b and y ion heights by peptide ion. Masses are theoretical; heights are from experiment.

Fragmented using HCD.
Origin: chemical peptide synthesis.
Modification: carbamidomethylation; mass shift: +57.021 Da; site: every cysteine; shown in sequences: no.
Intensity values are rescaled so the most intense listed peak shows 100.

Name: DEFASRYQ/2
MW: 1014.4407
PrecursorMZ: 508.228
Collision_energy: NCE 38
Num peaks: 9
147.0764 7 y(1)
245.0768 59 b(2)
310.1397 9 y(2)
392.1452 5 b(3)
466.2408 8 y(3)
553.2729 67 y(4)
624.3100 100 y(5)
706.3155 4 b(6)
771.3784 69 y(6)

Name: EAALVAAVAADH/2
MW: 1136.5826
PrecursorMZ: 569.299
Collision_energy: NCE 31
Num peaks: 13
156.0768 86 y(1)
201.0870 21 b(2)
271.1037 39 y(2)
272.1241 52 b(3)
342.1408 21 y(3)
385.2082 19 b(4)
413.1779 33 y(4)
512.2463 22 y(5)
583.2834 35 y(6)
654.3206 100 y(7)
753.3890 63 y(8)
866.4730 20 y(9)
937.5101 10 y(10)

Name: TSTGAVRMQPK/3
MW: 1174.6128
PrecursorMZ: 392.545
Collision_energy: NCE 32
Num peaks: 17
147.1128 20 y(1)
189.0870 33 b(2)
244.1656 100 y(2)
330.1865 2 y(5)++
372.2242 2 y(3)
379.7207 5 y(6)++
415.2393 13 y(7)++
418.1932 2 b(5)
443.7500 59 y(8)++
494.2738 68 y(9)++
503.2646 5 y(4)
537.7899 40 y(10)++
659.3657 11 y(5)
758.4341 19 y(6)
829.4713 11 y(7)
886.4927 40 y(8)
987.5404 2 y(9)